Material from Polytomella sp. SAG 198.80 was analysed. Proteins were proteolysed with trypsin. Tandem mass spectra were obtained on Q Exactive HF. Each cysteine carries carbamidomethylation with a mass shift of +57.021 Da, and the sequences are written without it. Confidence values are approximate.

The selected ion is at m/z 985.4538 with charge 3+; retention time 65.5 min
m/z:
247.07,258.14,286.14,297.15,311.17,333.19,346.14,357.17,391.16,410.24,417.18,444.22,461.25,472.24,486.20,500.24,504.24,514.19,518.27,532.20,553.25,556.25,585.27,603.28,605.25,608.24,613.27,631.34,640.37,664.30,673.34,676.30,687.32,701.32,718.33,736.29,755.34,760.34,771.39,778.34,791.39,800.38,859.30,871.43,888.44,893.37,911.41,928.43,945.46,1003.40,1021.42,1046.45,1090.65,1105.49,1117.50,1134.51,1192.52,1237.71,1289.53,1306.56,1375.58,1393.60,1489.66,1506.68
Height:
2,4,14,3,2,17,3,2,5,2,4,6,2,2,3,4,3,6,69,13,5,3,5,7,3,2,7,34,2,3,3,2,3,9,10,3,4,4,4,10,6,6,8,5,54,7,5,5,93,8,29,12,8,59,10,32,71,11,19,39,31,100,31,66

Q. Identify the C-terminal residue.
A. Residue: lysine (K).

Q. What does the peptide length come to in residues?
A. The peptide is 27 residues long.

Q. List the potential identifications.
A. DGIMDVFDQIGGTVLSNSCGPCIGQWK
ID confidence: very high, 99%

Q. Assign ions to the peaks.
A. [(1393.60, "y12"), (945.46, "y8"), (1192.52, "y10"), (518.27, "y4"), (1506.68, "y13"), (1105.49, "y9"), (888.44, "y7"), (1306.56, "y11"), (1134.51, "b10"), (1489.66, "y13-NH3"), (1375.58, "y12-H2O"), (1021.42, "b9"), (1289.53, "y11-NH3"), (333.19, "y2"), (286.14, "b3"), (532.20, "b5"), (778.34, "b7"), (893.37, "b8"), (613.27, "b6-H2O"), (791.39, "y6"), (514.19, "b5-H2O"), (444.22, "y3-NH3"), (391.16, "int. FDQ"), (553.25, "y9 2+"), (928.43, "y8-NH3"), (417.18, "b4"), (258.14, "a3"), (760.34, "b7-H2O"), (346.14, "int. MDV"), (556.25, "int. PCIGQ"), (461.25, "y3"), (357.17, "int. DQI"), (247.07, "int. MD")]

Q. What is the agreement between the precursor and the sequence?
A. -0.4 ppm, based on a calculated m/z of 985.4542.

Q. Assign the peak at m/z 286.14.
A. The peak at m/z 286.14 is b3: the first 3 residues (DGI), charge 1+.

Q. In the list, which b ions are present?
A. b3, b4, b5, b7, b8, b9 and b10.

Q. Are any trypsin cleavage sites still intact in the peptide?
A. No, none.